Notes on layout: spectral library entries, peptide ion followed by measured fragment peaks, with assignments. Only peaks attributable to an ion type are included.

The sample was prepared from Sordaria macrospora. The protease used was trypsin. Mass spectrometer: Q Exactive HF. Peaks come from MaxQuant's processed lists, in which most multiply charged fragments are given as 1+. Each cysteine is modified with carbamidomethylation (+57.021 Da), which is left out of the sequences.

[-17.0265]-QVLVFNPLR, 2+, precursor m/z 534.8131
[
- 86.097|100% imm. L/I
- 324.191|25% b3
- 385.256|13% y3
- 499.299|9% y4
- 646.370|71% y5
- 745.443|8% y6
]
ID confidence: 99%

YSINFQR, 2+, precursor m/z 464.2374
[
- 84.045|6% imm. Q-NH3
- 86.097|65% imm. L/I
- 120.081|9% imm. F
- 136.076|100% imm. Y
- 175.119|6% y1
- 223.108|9% a2
- 450.245|5% y3
- 564.290|9% y4
- 677.372|8% y5
- 764.403|5% y6
]
ID confidence: 99%

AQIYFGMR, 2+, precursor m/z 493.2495
[
- 84.045|18% imm. Q-NH3
- 86.097|100% imm. L/I
- 120.081|73% imm. F
- 136.076|53% imm. Y
- 175.119|38% y1
- 183.077|67% b2-NH3
- 200.104|94% b2
- 363.182|10% y3
- 510.248|18% y4
- 673.318|47% y5
- 786.394|35% y6
]
ID confidence: 99%

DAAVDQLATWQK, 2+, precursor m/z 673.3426
[
- 101.072|15% imm. Q
- 129.102|17% y1-H2O
- 130.087|22% y1-NH3
- 143.118|20% AV-CO internal
- 147.113|19% y1
- 159.076|57% a2
- 159.092|14% imm. W
- 171.113|5% AV internal
- 187.072|100% b2
- 242.150|5% QL internal
- 244.093|6% DQ internal
- 257.160|6% y2-H2O
- 258.109|93% b3
- 258.142|9% y2-NH3
- 275.173|4% y2
- 315.145|6% WQ internal
- 329.180|5% a4
- 357.176|12% b4
- 461.250|17% y3
- 562.297|13% y4
- 633.333|14% y5
- 746.415|13% y6
- 857.441|3% y7-NH3
- 989.496|21% y8
]
ID confidence: 99%